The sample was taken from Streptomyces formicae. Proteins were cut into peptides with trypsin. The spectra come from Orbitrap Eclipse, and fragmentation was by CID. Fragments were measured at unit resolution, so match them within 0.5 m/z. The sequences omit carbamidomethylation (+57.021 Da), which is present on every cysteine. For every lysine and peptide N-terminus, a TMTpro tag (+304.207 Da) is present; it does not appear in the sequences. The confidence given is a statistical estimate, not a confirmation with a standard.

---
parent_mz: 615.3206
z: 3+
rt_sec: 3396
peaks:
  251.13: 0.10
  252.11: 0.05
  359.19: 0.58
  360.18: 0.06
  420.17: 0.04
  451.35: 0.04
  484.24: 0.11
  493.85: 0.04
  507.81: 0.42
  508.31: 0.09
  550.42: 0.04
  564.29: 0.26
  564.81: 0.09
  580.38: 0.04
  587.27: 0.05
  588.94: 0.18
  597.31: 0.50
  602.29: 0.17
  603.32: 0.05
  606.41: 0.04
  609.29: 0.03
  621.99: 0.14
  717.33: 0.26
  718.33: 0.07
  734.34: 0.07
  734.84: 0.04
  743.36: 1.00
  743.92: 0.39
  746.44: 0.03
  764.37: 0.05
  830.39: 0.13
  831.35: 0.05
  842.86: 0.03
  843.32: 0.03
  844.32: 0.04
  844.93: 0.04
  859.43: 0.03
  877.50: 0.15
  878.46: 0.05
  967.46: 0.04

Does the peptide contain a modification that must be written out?
Negative.

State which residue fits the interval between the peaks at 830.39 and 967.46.
That is a gap of 137.07, so it matches histidine (H) (residue mass 137.06).

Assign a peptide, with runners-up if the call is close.
- DVSGTLHLDGADPSR (0.99)

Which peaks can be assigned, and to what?
359.19 -> y3, 360.18 -> y3+i, 420.17 -> b1, 484.24 -> y9²⁺, 507.81 -> b7²⁺, 564.29 -> b8²⁺, 602.29 -> y6, 603.32 -> y6+i, 606.41 -> b3, 621.99 -> b9²⁺, 717.33 -> y7, 718.33 -> y7+i, 734.34 -> b12-H2O²⁺, 743.36 -> b12²⁺, 746.44 -> b5-H2O, 764.37 -> b5, 830.39 -> y8, 831.35 -> y8+i, 859.43 -> b6-H2O, 877.50 -> b6, 878.46 -> b6+i, 967.46 -> y9

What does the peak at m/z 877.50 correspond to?
At m/z 877.50 the ion is b6, which denotes the first 6 residues (DVSGTL), charge 1+.